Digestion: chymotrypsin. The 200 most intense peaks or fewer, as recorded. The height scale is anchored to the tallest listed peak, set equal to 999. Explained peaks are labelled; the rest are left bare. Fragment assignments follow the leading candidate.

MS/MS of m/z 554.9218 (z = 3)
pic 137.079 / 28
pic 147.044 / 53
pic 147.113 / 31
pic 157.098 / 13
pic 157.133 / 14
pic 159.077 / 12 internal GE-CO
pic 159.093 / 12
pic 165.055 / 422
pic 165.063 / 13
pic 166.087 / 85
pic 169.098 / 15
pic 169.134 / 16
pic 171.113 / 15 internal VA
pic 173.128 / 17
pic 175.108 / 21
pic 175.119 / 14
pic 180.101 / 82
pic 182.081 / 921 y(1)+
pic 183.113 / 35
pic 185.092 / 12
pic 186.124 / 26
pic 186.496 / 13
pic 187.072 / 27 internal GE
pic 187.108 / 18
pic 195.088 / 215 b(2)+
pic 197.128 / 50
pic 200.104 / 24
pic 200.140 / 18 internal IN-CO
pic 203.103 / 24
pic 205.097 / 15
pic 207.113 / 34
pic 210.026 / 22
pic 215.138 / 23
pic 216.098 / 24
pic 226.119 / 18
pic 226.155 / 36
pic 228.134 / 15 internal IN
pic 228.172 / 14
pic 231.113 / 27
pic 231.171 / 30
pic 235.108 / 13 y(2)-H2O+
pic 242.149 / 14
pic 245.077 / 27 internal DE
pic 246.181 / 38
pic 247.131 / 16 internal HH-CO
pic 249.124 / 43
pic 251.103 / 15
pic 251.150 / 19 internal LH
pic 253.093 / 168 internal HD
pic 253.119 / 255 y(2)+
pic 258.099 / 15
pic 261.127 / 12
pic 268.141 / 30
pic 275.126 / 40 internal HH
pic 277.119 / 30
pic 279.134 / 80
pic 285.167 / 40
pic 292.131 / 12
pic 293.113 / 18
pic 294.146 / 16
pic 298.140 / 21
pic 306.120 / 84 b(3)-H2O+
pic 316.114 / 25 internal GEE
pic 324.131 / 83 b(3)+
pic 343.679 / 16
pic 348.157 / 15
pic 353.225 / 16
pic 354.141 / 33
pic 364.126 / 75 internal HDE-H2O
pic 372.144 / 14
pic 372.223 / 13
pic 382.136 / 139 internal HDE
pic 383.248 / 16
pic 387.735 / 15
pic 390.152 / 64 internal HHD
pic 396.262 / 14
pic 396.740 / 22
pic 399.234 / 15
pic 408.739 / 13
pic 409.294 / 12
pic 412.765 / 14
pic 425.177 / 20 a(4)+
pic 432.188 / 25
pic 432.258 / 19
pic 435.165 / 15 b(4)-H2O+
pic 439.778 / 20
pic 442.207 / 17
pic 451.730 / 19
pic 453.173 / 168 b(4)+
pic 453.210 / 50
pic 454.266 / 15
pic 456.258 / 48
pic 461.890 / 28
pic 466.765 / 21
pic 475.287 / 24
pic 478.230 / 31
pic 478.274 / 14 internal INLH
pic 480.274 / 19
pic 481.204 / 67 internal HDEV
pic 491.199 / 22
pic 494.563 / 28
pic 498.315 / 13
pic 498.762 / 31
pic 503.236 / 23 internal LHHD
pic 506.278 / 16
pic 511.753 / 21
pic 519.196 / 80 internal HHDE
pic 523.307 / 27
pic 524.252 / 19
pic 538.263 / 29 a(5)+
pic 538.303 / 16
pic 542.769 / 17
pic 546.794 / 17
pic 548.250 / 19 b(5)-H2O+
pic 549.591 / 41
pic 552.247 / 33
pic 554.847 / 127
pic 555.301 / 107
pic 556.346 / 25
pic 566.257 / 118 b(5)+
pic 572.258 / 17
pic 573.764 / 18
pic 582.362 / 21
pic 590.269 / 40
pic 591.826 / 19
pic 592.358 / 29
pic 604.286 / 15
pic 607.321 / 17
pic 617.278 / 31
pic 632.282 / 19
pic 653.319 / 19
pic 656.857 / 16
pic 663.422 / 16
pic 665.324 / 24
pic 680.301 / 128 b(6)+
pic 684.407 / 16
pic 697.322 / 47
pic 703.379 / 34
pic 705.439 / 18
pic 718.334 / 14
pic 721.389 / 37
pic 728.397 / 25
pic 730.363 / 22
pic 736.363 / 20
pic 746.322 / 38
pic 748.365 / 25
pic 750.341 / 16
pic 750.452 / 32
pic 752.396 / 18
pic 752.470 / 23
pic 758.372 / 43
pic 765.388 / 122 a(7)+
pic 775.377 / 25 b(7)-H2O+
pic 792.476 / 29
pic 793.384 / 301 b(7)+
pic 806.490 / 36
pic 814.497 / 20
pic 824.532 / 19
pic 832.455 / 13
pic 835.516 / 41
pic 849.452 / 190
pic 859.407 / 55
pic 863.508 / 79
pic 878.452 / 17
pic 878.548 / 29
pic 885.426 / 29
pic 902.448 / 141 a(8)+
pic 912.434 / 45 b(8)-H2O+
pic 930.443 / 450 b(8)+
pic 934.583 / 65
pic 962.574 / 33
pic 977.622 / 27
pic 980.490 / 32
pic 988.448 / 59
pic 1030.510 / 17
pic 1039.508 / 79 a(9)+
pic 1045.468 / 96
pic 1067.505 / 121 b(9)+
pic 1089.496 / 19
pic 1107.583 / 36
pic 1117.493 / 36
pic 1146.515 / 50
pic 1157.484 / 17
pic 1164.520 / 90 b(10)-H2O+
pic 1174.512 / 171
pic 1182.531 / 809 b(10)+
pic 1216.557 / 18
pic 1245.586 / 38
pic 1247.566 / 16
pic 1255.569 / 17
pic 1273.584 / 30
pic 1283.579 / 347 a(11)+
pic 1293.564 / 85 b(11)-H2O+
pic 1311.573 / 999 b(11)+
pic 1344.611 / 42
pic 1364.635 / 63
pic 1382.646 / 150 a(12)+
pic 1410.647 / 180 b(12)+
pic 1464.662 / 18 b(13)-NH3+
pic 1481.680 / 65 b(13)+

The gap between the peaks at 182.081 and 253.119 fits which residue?
The match is alanine (A): gap 71.038, residue mass 71.037.

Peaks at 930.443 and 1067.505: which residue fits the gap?
That is a gap of 137.062, so it matches histidine (H) (residue mass 137.059).

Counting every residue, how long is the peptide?
14 residues long.

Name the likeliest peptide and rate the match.
1. HGEEINLHHDEVAY | 0.99

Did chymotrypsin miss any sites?
The count is 1, after L7.

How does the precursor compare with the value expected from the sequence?
Theoretical m/z = 554.9217, thus error = +0.1 ppm.